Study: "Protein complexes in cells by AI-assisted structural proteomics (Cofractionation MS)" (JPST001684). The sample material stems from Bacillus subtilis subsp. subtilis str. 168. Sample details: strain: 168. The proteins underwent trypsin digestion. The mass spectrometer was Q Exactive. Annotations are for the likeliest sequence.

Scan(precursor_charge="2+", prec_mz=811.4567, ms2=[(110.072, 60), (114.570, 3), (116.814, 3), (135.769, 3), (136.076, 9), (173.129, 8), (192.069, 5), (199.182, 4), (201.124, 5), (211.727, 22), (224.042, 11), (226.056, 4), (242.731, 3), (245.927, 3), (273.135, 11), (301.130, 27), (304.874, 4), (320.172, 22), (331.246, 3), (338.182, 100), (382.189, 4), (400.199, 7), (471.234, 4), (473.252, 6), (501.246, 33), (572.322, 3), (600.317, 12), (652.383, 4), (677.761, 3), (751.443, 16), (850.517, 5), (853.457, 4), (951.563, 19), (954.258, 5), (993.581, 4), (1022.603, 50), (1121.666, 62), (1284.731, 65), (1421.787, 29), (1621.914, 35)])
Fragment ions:
338.182 → b3+
1284.731 → y11+
1121.666 → y10+
110.072 → imm(H)
1022.603 → y9+
1621.914 → parent+
501.246 → b4+
1421.787 → y12+
301.130 → int HY
320.172 → b3-H2O+
951.563 → y8+
751.443 → y6+
600.317 → b5+
273.135 → int HY-CO
136.076 → imm(Y)
173.129 → a2+
400.199 → int HYV
473.252 → a4+
850.517 → y7+
201.124 → b2+
853.457 → b8-H2O+
652.383 → y5+
471.234 → int HYVA
572.322 → a5+
Match: SIHYVATVVSVYRK (secure, 99%)
Mods: none
Molecular formula: C75H120N20O20
Monoisotopic mass: 1620.8988 Da
Precursor error: +0.0 ppm
Cleavages seen: 8 of 13
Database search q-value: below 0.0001
Protein: tRNA hydroxylation protein P1 (trhP1, O32034)
Taxon: Bacillus subtilis
Neutral mass: 1620.899 Da